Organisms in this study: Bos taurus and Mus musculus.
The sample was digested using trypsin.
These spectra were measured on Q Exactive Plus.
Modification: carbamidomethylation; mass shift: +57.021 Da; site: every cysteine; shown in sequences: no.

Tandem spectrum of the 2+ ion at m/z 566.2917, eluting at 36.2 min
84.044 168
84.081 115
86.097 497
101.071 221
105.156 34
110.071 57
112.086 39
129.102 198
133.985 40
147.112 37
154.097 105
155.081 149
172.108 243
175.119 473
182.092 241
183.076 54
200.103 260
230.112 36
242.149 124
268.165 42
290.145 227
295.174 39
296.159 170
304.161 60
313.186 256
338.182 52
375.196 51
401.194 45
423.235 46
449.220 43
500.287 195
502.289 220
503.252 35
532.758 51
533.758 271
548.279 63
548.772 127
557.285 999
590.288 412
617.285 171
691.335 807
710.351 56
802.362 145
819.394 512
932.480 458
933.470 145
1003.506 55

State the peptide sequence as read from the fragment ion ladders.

Neutral mass 1130.569 Da (precursor m/z 566.2917, 2+).

Beginning at water plus a proton (19.018), read the y ions from the C-terminus:
y1 175.119: +156.101 = R
y2 304.161: +129.042 = E
y3 375.196: +71.035 = A
y4 503.252: +128.056 = Q
y5 590.288: +87.036 = S
y6 691.335: +101.047 = T
y7 819.394: +128.059 = Q
y8 932.480: +113.086 = L/I
y9 1003.506: +71.026 = A
Difference between MH+ and the last y ion: 128.07 = Q

b series, N-terminal residue first, counted from a proton (1.007):
b2 200.103: +199.096 = a gap that could be A + Q
b3 313.186: +113.083 = L/I

The peptide in the match is QALQTSQAER, at 1130.568 Da by calculation. These steps cannot tell L from I.

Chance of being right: 99%
Interpreted peaks:
| m/z | ion |
|---|---|
| 84.044 | immonium E-H2O |
| 86.097 | immonium L/I |
| 101.071 | a1 |
| 112.086 | immonium R-NH3 |
| 172.108 | a2 |
| 175.119 | y1 |
| 182.092 | b2-H2O |
| 183.076 | b2-NH3 |
| 200.103 | b2 |
| 230.112 | QT internal |
| 242.149 | LQ internal |
| 295.174 | b3-H2O |
| 296.159 | b3-NH3 |
| 304.161 | y2 |
| 313.186 | b3 |
| 375.196 | y3 |
| 401.194 | y7-H2O^2 |
| 423.235 | b4-H2O |
| 503.252 | y4 |
| 557.285 | precursor-H2O^2 |
| 590.288 | y5 |
| 691.335 | y6 |
| 802.362 | y7-NH3 |
| 819.394 | y7 |
| 932.480 | y8 |
| 1003.506 | y9 |